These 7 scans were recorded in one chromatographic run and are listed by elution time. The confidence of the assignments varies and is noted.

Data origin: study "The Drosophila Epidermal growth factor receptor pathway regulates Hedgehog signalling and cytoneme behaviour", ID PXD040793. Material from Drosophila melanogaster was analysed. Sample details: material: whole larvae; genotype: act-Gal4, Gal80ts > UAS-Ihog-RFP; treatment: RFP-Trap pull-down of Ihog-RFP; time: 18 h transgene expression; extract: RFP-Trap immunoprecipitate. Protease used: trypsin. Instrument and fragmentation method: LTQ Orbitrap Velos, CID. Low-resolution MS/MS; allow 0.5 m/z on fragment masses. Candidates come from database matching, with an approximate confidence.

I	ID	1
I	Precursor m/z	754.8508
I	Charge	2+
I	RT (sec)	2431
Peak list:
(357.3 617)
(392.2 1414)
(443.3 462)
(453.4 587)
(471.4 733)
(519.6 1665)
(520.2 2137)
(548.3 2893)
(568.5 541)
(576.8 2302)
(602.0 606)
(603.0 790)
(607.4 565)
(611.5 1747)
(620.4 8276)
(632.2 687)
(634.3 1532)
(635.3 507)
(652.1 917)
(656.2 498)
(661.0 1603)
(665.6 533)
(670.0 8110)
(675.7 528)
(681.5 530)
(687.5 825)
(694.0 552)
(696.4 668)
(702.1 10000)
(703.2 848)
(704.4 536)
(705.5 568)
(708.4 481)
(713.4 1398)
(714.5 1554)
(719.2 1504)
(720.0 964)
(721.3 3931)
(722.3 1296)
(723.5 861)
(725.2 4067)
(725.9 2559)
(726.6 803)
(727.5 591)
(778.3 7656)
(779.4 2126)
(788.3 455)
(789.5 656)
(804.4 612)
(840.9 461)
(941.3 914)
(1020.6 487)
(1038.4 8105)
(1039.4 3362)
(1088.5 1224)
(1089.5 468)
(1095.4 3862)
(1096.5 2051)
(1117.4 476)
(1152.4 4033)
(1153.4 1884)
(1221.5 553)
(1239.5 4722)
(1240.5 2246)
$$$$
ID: GIVSGGPYGSNQGC(+57.02)R (0.99)
Annotated peaks: 357.3 [b4], 392.2 [y3], 443.3 [a6], 520.2 [y4], 548.3 [y10^2+], 576.8 [y11^2+], 620.4 [y12^2+], 634.3 [y5], 635.3 [y5 M+1], 670.0 [y13^2+], 713.4 [b8-H2O], 721.3 [y6], 722.3 [y6 M+1], 726.6 [y14^2+], 778.3 [y7], 779.4 [y7 M+1], 788.3 [b9], 941.3 [y8], 1038.4 [y9], 1039.4 [y9 M+1], 1095.4 [y10], 1096.5 [y10 M+1], 1117.4 [b12], 1152.4 [y11], 1153.4 [y11 M+1], 1221.5 [y12-H2O], 1239.5 [y12], 1240.5 [y12 M+1]

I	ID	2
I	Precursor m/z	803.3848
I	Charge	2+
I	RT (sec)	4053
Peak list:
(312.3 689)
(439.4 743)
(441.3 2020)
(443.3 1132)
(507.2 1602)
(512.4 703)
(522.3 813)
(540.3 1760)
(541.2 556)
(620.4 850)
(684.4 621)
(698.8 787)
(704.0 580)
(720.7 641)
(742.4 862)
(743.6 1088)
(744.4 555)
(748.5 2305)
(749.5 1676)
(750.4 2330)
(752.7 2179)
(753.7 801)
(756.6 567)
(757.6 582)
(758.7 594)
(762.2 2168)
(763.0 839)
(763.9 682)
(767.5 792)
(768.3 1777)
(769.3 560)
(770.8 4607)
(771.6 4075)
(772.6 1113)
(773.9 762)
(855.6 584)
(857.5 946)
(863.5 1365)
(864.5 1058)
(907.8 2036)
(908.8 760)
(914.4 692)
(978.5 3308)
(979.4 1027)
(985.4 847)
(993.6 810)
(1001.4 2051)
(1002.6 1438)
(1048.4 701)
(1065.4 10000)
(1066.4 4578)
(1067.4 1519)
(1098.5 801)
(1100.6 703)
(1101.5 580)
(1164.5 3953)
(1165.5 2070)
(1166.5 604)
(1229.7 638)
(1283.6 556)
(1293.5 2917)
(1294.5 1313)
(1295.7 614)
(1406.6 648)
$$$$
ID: TPIEVSDDQLNAM(+15.99)R via the M+1 peak (0.99)
Annotated peaks: 312.3 [b3], 441.3 [b4], 507.2 [y4], 512.4 [a5], 522.3 [b5-H2O], 540.3 [b5], 541.2 [b5 M+1], 620.4 [y5], 704.0 [y12^2+], 742.4 [b7], 748.5 [y6], 752.7 [y13^2+], 857.5 [b8], 863.5 [y7], 978.5 [y8], 979.4 [y8 M+1], 985.4 [b9], 1048.4 [y9-NH3], 1065.4 [y9], 1066.4 [y9 M+1], 1098.5 [b10], 1164.5 [y10], 1165.5 [y10 M+1], 1283.6 [b12], 1293.5 [y11], 1294.5 [y11 M+1], 1406.6 [y12]

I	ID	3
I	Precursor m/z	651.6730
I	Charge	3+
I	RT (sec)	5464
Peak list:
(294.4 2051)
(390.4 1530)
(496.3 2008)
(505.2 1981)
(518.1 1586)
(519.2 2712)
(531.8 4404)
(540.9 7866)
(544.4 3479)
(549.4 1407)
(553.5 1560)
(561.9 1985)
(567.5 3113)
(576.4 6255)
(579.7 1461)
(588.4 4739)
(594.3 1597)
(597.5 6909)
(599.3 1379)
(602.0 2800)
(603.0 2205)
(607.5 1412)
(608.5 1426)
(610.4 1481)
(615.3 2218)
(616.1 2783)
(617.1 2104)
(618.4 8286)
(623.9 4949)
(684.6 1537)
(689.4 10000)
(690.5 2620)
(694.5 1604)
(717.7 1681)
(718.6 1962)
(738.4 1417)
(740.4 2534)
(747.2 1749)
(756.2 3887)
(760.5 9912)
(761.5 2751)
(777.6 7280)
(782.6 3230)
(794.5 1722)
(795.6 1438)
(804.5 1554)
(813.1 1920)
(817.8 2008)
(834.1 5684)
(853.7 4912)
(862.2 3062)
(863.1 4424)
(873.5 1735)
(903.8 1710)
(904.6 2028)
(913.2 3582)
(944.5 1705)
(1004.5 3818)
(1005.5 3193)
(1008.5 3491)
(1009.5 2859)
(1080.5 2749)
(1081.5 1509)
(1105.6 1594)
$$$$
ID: GAGTIDASH(+57.02)AAAIAAVEAATK (0.50); else GAGTID(+57.02)ASHAAAIAAVEAATK (0.20)
Positional isomers that this scan does not fully resolve.
Annotated peaks under the best match: 390.4 [y4], 496.3 [b11-H2O^2+], 505.2 [b11^2+], 519.2 [y5], 540.9 [b12^2+], 597.5 [b13^2+], 618.4 [y6], 684.6 [y14^2+], 689.4 [y7], 690.5 [y7 M+1], 760.5 [y8], 761.5 [y8 M+1], 777.6 [y16^2+], 782.6 [b17^2+], 834.1 [y17^2+], 853.7 [b19^2+], 873.5 [y9], 913.2 [y19^2+], 944.5 [y10], 1080.5 [b12], 1081.5 [b12 M+1]

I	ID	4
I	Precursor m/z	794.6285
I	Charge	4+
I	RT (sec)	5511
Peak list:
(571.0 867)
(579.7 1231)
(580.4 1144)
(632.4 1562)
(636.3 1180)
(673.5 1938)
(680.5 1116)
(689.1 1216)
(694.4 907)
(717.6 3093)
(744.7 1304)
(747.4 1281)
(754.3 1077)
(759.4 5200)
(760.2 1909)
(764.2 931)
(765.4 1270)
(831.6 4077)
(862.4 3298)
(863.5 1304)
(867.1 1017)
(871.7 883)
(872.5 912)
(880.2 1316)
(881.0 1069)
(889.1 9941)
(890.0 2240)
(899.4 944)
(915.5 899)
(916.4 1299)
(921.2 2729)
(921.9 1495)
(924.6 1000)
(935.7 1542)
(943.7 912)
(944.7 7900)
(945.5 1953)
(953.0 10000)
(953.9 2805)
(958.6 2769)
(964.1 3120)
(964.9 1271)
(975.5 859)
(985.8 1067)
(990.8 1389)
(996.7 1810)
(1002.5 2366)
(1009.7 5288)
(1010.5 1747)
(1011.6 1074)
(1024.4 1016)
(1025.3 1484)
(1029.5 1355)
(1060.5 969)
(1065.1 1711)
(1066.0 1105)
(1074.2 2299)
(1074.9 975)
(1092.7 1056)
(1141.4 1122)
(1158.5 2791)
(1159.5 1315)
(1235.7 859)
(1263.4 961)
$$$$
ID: NGNEYKPLIEIQDNNGISNSIN(+0.98)GYHADGK (0.95)
Annotated peaks: 717.6 [y14^2+], 747.4 [y7], 831.6 [y16^2+], 862.4 [y8], 863.5 [y8 M+1], 889.1 [y17^2+], 899.4 [b8-NH3], 916.4 [b8], 953.0 [y18^2+], 964.1 [y26^3+], 975.5 [y9], 1009.7 [y19^2+], 1029.5 [b9], 1074.2 [y20^2+], 1158.5 [b10 or y11-H2O], 1235.7 [y23^2+], 1263.4 [y12]

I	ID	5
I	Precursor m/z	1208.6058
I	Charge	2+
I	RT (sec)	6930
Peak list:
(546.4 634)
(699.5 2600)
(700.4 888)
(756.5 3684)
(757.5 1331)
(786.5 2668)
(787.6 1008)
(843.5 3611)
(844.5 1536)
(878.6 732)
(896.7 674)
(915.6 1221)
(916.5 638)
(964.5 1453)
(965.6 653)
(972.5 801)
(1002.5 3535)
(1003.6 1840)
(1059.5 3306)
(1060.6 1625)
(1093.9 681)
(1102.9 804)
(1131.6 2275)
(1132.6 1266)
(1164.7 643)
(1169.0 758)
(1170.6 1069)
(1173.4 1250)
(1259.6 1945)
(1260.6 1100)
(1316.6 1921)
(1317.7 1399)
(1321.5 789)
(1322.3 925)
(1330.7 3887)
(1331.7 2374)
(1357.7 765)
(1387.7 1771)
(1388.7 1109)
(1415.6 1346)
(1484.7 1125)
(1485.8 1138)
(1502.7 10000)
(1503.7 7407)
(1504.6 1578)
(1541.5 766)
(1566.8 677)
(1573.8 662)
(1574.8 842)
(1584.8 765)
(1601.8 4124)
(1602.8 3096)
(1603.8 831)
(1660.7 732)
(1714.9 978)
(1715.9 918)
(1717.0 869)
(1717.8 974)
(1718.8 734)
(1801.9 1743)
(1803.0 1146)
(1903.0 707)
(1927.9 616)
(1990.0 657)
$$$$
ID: LELASTSLVD(+57.02)AQESESPLQWR (0.25); else LELASTSLVDAQESE(+57.02)SPLQWR (0.10)
Positional isomers that this scan does not fully resolve.
Annotated peaks under the best match: 699.5 [y5], 700.4 [y5 M+1], 786.5 [y6], 787.6 [y6 M+1], 896.7 [b9-H2O], 915.6 [y7], 916.5 [y7 M+1], 1002.5 [y8], 1003.6 [y8 M+1], 1131.6 [y9], 1132.6 [y9 M+1], 1259.6 [y10], 1260.6 [y10 M+1], 1330.7 [y11], 1331.7 [y11 M+1], 1484.7 [y12-H2O or b14-NH3], 1485.8 [y12-NH3], 1502.7 [y12], 1503.7 [y12 M+1], 1584.8 [y13-NH3], 1601.8 [y13], 1602.8 [y13 M+1], 1714.9 [y14], 1715.9 [y14 M+1], 1801.9 [y15], 1803.0 [y15 M+1], 1903.0 [y16], 1927.9 [b18], 1990.0 [y17]

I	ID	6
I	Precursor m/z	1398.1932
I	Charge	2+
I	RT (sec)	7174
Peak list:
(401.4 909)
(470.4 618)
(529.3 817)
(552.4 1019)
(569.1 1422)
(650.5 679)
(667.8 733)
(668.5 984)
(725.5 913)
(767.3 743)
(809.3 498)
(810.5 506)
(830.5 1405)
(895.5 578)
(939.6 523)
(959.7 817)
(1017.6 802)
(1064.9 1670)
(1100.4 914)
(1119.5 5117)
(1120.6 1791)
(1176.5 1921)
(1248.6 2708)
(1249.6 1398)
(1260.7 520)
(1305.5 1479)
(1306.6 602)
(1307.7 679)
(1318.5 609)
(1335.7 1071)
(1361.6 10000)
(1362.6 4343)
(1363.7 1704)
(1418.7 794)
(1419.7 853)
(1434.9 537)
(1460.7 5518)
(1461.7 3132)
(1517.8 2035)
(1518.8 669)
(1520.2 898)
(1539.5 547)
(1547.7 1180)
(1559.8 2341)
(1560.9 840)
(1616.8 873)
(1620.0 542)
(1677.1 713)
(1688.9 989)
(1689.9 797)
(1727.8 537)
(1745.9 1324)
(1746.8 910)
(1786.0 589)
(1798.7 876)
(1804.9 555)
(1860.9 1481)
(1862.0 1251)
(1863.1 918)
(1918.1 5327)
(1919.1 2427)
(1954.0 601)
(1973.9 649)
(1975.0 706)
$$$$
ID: APESLVAPLGDE(+57.02)VVLEC(+57.02)ETSLQPER (0.60); else APESLVAPLGD(+57.02)EVVLEC(+57.02)ETSLQPER (0.10)
Positional isomers that this scan does not fully resolve.
Annotated peaks under the best match: 401.4 [y3], 470.4 [a5], 529.3 [y4], 650.5 [b7-H2O], 668.5 [b7], 830.5 [y7], 959.7 [y16^2+], 1064.9 [y18^2+], 1100.4 [y19^2+], 1119.5 [y9], 1120.6 [y9 M+1], 1248.6 [y10], 1249.6 [y10 M+1], 1307.7 [a13], 1335.7 [b13], 1361.6 [y11], 1362.6 [y11 M+1], 1434.9 [b14], 1460.7 [y12], 1461.7 [y12 M+1], 1547.7 [b15], 1559.8 [y13], 1560.9 [y13 M+1], 1677.1 [b16], 1727.8 [y14-H2O], 1745.9 [y14], 1746.8 [y14 M+1], 1860.9 [y15], 1862.0 [y15 M+1], 1918.1 [y16], 1919.1 [y16 M+1]

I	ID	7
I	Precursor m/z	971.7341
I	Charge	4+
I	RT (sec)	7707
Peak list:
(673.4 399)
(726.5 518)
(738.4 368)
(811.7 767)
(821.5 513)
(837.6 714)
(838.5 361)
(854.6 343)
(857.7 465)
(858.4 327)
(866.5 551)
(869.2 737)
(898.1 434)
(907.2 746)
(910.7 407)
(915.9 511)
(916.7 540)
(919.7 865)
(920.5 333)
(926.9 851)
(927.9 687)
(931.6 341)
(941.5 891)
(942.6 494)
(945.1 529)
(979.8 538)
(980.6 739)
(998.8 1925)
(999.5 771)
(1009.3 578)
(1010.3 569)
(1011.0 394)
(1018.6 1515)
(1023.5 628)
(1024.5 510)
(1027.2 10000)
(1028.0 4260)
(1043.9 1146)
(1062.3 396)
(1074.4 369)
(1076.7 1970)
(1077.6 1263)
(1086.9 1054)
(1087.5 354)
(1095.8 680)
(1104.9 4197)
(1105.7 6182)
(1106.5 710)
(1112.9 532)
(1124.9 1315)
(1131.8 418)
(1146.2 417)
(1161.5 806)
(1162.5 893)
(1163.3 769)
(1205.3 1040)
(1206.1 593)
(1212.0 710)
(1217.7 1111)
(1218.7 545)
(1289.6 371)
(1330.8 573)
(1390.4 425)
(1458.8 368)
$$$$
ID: YSFNNEVSYKLESLGVGASTDYQIIYSQHGFLPR via the M+1 peak (0.95)
Annotated peaks: 726.5 [y6], 919.7 [y15^2+], 941.5 [y8 or b8], 998.8 [y17^2+], 1027.2 [y18^2+], 1043.9 [y28^3+], 1076.7 [y19^2+], 1086.9 [y29^3+ or y9-H2O], 1104.9 [y9], 1124.9 [y30^3+], 1131.8 [b21^2+], 1205.3 [y22^2+], 1217.7 [y10], 1218.7 [y10 M+1], 1330.8 [y11], 1458.8 [y12]